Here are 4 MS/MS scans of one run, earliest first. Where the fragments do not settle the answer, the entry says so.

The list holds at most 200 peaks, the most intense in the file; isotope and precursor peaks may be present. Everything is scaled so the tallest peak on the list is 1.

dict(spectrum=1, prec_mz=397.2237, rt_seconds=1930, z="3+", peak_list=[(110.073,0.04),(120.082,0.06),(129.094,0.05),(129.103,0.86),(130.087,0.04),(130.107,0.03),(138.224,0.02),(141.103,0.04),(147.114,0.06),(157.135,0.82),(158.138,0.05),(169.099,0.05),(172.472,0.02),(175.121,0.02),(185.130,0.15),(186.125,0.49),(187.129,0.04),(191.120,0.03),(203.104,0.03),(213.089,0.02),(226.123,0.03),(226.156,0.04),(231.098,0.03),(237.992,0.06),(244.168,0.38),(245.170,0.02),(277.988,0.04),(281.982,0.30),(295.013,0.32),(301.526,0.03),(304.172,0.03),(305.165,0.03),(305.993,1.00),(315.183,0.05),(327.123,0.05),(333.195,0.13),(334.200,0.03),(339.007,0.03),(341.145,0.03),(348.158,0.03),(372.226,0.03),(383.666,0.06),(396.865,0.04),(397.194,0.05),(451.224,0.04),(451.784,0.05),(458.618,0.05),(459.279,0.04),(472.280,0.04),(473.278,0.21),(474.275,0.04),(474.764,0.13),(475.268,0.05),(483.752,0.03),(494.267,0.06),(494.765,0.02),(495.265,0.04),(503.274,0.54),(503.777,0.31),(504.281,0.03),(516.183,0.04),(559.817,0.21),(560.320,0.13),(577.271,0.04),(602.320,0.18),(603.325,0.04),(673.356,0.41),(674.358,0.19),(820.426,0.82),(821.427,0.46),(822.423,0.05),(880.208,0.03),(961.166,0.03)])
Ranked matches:
1. (ac)-AKKFAETQPK (confidence 0.98)
Peaks accounted for:
y1 +K: 147.114
y2 +P: 244.168
y3 +Q: 372.226
y4 +T: 473.278
y5 +E: 602.320
y6 +A: 673.356
y7 +F: 820.426
y8^2 +K: 474.764
y1-H2O: 129.103
y1-NH3: 130.087
y2-H2O: 226.156
internal FAE: 348.158
imm(F): 120.082
y1-H2O 13C: 130.107
y2 13C: 245.170
y8^2 13C: 475.268
y5 13C: 603.325
y6 13C: 674.358
y7 13C: 821.427

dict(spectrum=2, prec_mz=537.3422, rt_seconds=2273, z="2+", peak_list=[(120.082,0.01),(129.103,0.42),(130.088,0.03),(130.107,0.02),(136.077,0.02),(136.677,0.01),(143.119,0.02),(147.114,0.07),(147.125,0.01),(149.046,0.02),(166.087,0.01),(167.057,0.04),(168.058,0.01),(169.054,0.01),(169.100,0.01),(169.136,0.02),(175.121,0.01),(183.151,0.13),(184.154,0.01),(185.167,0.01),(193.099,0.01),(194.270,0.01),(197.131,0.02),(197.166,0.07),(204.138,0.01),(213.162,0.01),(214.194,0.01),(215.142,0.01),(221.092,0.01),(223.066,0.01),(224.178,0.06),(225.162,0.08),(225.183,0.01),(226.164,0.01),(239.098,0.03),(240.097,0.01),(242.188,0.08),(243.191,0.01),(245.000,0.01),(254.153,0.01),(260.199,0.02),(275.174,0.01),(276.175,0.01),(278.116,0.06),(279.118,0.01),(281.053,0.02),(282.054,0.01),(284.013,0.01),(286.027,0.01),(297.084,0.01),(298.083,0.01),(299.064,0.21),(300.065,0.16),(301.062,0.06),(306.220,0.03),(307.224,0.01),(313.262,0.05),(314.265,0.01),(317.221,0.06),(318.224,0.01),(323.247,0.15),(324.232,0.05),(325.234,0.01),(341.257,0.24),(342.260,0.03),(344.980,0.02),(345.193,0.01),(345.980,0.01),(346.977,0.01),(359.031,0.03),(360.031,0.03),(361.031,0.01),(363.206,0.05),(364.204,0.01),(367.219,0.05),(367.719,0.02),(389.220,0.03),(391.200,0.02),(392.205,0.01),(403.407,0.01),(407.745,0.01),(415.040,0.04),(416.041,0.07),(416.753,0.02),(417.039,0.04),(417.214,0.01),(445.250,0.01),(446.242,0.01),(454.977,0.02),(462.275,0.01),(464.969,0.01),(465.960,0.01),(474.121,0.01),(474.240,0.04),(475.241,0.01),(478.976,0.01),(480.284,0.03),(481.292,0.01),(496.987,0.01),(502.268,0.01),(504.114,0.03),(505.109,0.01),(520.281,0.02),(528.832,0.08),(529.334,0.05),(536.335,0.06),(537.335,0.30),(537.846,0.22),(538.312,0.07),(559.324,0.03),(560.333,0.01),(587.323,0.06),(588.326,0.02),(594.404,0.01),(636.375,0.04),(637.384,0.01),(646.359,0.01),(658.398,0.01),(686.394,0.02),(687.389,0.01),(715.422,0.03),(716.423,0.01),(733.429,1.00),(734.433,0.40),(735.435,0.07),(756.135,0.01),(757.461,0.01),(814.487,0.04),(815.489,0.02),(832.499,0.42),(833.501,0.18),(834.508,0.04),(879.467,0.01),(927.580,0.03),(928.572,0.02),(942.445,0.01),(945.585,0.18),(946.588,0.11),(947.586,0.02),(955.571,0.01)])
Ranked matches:
1. KLVPVGYGIK (confidence 0.99)
Peaks accounted for:
y1 +K: 147.114
y2 +I: 260.199
y3 +G: 317.221
y4 +Y: 480.284
y6 +VG: 636.375
y7 +P: 733.429
y7^2: 367.219
y8 +V: 832.499
y8^2: 416.753
y9 +L: 945.585
b2 +KL: 242.188
b3 +V: 341.257
b6 +PVG: 594.404
b7 +Y: 757.461
b8 +G: 814.487
b8^2: 407.745
b9 +I: 927.580
y1-H2O: 129.103
y1-NH3: 130.088
y4-H2O: 462.275
y5-NH3: 520.281
b2-H2O: 224.178
b2-NH3: 225.162
b3-H2O: 323.247
b3-NH3: 324.232
a2: 214.194
a3: 313.262
p-NH3^2: 528.832
internal VP-CO: 169.136
internal LV-CO: 185.167
internal GY-CO: 193.099
internal VP: 197.131
internal LV: 213.162
internal GY: 221.092
internal PVG: 254.153
internal GYG: 278.116
internal GYGI: 391.200
internal PVGY: 417.214
internal PVGYG: 474.240
internal PVGYGI: 587.323
imm(Y): 136.077
y1-H2O 13C: 130.107
b2-H2O 13C: 225.183
b2-NH3 13C: 226.164
b2 13C: 243.191
internal GYG 13C: 279.118
a3 13C: 314.265
y3 13C: 318.224
b3-NH3 13C: 325.234
b3 13C: 342.260
y7^2 13C: 367.719
internal GYGI 13C: 392.205
internal PVGYG 13C: 475.241
y4 13C: 481.292
p-NH3^2 13C: 529.334
internal PVGYGI 13C: 588.326
y7 13C: 734.433
y7 13C2: 735.435
b8 13C: 815.489
y8 13C: 833.501
y8 13C2: 834.508
y9 13C: 946.588
y9 13C2: 947.586

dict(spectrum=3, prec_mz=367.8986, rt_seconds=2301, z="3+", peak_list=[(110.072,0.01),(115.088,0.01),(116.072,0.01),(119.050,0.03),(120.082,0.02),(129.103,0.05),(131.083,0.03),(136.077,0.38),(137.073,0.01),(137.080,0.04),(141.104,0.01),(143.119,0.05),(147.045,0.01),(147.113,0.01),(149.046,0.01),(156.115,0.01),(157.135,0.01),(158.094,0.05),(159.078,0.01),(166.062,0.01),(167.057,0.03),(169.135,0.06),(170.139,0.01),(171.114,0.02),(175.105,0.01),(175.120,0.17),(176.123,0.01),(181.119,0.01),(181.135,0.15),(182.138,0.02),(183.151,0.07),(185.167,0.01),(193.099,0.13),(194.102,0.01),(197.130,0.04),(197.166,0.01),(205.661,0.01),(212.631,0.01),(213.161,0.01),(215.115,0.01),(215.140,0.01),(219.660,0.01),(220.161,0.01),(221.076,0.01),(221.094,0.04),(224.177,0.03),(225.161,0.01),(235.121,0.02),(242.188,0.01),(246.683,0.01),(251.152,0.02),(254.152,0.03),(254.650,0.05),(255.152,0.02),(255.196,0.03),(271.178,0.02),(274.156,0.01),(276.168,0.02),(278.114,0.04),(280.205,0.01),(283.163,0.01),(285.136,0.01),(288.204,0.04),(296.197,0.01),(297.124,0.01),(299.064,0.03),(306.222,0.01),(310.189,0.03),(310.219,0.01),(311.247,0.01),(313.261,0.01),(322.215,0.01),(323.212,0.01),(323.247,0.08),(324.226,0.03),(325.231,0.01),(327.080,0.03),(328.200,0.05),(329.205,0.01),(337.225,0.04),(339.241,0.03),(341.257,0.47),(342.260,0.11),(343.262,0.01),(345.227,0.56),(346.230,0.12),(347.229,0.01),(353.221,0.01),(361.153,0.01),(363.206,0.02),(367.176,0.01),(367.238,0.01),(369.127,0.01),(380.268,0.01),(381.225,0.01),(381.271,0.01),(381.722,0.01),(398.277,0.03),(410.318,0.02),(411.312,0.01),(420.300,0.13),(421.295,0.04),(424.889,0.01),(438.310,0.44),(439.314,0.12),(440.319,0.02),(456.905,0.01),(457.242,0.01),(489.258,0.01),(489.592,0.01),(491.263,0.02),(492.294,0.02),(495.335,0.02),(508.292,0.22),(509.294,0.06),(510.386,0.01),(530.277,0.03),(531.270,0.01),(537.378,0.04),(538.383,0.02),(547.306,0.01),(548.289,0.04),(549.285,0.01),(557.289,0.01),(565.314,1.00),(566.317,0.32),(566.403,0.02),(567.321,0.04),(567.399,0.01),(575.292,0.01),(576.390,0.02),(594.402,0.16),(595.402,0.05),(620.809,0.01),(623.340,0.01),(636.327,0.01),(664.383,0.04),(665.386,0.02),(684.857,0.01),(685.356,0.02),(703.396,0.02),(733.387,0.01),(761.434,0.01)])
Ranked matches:
1. KLVPVGYGIR (confidence 0.99)
Peaks accounted for:
y1 +R: 175.120
y2 +I: 288.204
y3 +G: 345.227
y4 +Y: 508.292
y4^2: 254.650
y5 +G: 565.314
y5^2: 283.163
y6 +V: 664.383
y7 +P: 761.434
y7^2: 381.225
b2 +KL: 242.188
b3 +V: 341.257
b4 +P: 438.310
b4^2: 219.660
b5 +V: 537.378
b6 +G: 594.402
y1-NH3: 158.094
y2-NH3: 271.178
y3-NH3: 328.200
y4-NH3: 491.263
y5-NH3: 548.289
b2-H2O: 224.177
b2-NH3: 225.161
b3-H2O: 323.247
b4-H2O: 420.300
b6-H2O: 576.390
a3: 313.261
a4: 410.318
a6: 566.403
internal GI-CO: 143.119
internal VP-CO: 169.135
internal GI: 171.114
internal LV-CO: 185.167
internal GY-CO: 193.099
internal VP: 197.130
internal LV: 213.161
internal GY: 221.094
internal PVG: 254.152
internal GYG: 278.114
internal VPV: 296.197
internal VPVG: 353.221
imm(Y): 136.077
imm(Y) 13C: 137.080
internal VP-CO 13C: 170.139
y1 13C: 176.123
internal GY-CO 13C: 194.102
y4^2 13C: 255.152
y3-NH3 13C: 329.205
b3 13C: 342.260
b3 13C2: 343.262
y3 13C: 346.230
y7^2 13C: 381.722
b4 13C: 439.314
b4 13C2: 440.319
y4 13C: 509.294
b5 13C: 538.383
y5 13C: 566.317
y5 13C2: 567.321
b6 13C: 595.402
y6 13C: 665.386

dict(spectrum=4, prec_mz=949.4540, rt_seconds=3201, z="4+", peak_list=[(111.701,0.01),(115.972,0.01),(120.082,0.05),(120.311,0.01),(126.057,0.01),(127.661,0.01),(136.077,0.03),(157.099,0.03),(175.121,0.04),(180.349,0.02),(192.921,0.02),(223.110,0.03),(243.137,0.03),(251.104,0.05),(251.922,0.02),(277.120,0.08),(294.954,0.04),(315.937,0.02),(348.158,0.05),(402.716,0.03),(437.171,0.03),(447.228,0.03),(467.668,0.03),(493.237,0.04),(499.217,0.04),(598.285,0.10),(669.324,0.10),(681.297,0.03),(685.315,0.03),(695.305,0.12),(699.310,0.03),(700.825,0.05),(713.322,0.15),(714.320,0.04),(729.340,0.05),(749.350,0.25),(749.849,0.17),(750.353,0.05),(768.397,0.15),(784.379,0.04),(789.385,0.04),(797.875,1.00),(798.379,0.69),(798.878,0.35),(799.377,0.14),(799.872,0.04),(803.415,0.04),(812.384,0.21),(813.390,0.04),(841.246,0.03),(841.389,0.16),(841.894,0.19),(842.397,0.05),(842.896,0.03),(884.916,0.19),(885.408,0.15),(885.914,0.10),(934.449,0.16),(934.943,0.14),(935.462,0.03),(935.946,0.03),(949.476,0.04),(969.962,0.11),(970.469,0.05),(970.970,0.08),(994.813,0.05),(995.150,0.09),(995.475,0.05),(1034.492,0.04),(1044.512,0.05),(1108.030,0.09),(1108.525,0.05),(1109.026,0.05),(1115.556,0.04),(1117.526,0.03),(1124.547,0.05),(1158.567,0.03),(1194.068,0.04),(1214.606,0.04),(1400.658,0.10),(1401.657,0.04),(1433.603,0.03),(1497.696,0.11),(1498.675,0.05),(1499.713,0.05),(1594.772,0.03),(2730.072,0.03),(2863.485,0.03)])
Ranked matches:
1. SYIEGYVPSQADVAVFEAVSSPPPADLC(cam)HALRWY (confidence 0.60)
Peaks accounted for:
y14^2: 841.894
b2 +SY: 251.104
b4 +IE: 493.237
b6 +GY: 713.322
b7 +V: 812.384
b10 +PSQ: 1124.547
y13-H2O^2: 789.385
b6-H2O: 695.305
a2: 223.110
imm(F): 120.082
imm(Y): 136.077
b6 13C: 714.320
b7 13C: 813.390
y14^2 13C: 842.397
y14^2 13C2: 842.896

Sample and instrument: The origin of the sample is Homo sapiens. Fragmentation used: HCD.